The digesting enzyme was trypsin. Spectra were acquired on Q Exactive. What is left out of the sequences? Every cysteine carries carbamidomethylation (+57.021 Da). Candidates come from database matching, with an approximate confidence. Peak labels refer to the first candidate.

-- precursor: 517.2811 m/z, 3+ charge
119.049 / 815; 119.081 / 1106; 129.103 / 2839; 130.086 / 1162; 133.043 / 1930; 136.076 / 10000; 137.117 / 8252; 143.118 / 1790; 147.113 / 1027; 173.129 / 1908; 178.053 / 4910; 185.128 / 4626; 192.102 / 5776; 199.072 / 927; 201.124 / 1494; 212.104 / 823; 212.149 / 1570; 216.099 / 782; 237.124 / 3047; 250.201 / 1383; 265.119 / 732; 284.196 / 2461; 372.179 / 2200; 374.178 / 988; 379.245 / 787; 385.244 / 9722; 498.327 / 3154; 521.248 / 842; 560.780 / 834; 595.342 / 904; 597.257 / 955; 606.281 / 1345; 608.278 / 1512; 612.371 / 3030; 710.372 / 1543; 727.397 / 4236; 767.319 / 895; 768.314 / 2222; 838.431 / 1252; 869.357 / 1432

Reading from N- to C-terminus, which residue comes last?
R = arginine.

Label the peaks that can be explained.
- y_3, 385.244
- y_1, 185.128
- y_6, 727.397
- y_4, 498.327
- y_5, 612.371
- y_2, 284.196
- y_6-NH3, 710.372
- b_2, 250.201
- y_7-NH3, 838.431
- y_5-NH3, 595.342
- b_3, 379.245

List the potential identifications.
LK(+8.01)ESQTQDNITVR(+10.01)
Certainty: 99%

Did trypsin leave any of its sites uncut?
No, none.